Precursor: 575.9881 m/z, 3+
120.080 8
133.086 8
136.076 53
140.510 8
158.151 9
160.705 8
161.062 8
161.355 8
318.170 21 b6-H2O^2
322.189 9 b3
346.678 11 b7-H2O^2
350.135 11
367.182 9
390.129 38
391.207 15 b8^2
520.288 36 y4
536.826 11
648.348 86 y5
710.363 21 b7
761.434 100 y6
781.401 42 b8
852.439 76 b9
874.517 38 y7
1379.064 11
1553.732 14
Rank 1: HALIMSGAAILQTLMR
Confidence in the match: probable
Calculated monoisotopic mass: 1724.9430 Da; Mass error: -0.3 ppm; Matched intensity: 69%; Bonds covered: 7 of 15; Protein's organism: Paracoccus denitrificans

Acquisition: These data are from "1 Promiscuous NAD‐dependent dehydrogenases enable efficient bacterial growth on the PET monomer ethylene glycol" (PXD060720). The sample analysed here came from Paracoccus denitrificans SD1. Recorded for this sample: material: cells. The proteins underwent trypsin digestion. Spectra were recorded on Orbitrap Exploris 480 using HCD fragmentation.